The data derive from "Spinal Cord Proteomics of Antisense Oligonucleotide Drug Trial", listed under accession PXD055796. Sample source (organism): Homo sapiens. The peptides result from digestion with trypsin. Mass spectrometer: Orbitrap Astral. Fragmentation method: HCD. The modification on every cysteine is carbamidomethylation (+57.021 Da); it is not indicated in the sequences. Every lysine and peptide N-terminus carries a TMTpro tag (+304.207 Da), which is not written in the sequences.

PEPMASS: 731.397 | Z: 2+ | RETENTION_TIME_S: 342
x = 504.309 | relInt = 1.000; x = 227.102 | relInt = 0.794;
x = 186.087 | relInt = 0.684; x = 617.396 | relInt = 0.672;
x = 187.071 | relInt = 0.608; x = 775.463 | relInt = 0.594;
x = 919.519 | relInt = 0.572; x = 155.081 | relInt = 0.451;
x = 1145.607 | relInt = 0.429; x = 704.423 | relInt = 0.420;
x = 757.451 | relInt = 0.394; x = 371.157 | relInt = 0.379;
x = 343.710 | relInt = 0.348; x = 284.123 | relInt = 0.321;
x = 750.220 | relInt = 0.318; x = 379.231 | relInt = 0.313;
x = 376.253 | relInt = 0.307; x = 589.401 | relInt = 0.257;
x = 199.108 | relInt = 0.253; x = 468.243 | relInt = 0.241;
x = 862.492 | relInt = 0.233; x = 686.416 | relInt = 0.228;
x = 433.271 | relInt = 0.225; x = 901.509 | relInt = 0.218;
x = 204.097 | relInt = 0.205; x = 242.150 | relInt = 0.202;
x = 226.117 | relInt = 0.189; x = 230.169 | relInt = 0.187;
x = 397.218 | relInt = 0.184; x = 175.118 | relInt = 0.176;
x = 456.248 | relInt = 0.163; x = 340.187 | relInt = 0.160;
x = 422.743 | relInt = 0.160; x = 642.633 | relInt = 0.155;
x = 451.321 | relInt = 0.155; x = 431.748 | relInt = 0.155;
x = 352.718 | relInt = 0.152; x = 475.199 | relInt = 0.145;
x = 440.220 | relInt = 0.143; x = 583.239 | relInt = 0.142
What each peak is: 204.097 -> y2+ +QG | 376.253 -> b1+ +A | 433.271 -> b2+ +G | 504.309 -> b3+ +A | 617.396 -> b4+ +I | 704.423 -> b5+ +S | 775.463 -> b6+ +A | 862.492 -> b7+ +S | 919.519 -> b8+ +G | 1145.607 -> b10+ +PE | 186.087 -> y2-H2O+ | 187.071 -> y2-NH3+ | 686.416 -> b5-H2O+ | 757.451 -> b6-H2O+ | 901.509 -> b8-H2O+ | 589.401 -> a4+ | 155.081 -> int GP | 199.108 -> int PE-CO | 227.102 -> int PE | 242.150 -> int LQ | 284.123 -> int GPE | 340.187 -> int PEL | 371.157 -> int SGPE | 468.243 -> int PELQ
Top candidate: AGAISASGPELQG
Confidence: 0.99
Modifications: only the fixed ones
Molecular formula: C56[13C]7H105N15[15N]2O22
Theoretical neutral mass: 1460.7796 Da
Explained intensity: 76%
Cleavages seen: 10 of 12
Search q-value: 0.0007
Organism: Homo sapiens
Neutral mass: 1460.779 Da
Peptide ends: one end was not made by the enzyme
Residues the ladder does not order: P9-E10, Q12-G13